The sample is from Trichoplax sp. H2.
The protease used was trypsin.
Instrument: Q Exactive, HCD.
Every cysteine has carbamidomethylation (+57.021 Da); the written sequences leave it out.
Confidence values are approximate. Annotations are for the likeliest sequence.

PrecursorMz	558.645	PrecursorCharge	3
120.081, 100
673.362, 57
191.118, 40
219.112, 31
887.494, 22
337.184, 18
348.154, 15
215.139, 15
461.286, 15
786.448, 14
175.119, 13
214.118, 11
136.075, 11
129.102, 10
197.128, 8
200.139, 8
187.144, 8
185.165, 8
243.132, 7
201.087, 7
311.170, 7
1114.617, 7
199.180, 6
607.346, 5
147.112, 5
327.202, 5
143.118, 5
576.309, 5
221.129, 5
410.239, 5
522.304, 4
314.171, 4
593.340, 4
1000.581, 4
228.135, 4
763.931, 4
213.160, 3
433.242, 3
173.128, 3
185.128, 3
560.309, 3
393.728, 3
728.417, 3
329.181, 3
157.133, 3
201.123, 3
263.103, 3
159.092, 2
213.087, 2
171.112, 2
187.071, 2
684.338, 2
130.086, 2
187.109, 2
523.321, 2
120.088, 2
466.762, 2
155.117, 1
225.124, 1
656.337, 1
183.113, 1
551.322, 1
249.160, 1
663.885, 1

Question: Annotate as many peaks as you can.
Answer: 120.081 [immonium F], 175.119 [y1], 185.165 [internal IV-CO], 187.144 [internal LT-CO], 191.118 [a2], 197.128 [internal LT-H2O], 200.139 [internal NL-CO], 201.087 [internal AE], 213.087 [internal PD], 213.160 [internal IV], 214.118 [internal VN], 215.139 [internal LT], 219.112 [b2], 225.124 [internal EI-H2O], 228.135 [internal NL], 243.132 [internal EI], 311.170 [internal NLT-H2O], 314.171 [internal AEI], 327.202 [internal IVN], 329.181 [internal NLT], 337.184 [y6++], 348.154 [b3], 393.728 [y7++], 461.286 [y4], 560.309 [b5], 576.309 [y5], 607.346 [y11++], 656.337 [b6-H2O], 663.885 [y12++], 673.362 [y6], 728.417 [y13++], 763.931 [y14++], 786.448 [y7], 887.494 [y8], 1000.581 [y9], 1114.617 [y10]

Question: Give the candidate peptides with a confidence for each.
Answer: FAEIVNLTLPDGTKR
Confidence: 0.99

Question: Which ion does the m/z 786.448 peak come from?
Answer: At m/z 786.448: y7, corresponding to the last 7 residues (LPDGTKR), charge 1+.

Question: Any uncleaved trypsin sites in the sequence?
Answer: The missed-cleavage count is 1, with no cut after K14.

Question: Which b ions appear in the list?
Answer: b2, b3 and b5.

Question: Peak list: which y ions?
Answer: y1, y4, y5, y6, y7, y8, y9, y10, y11, y12, y13 and y14.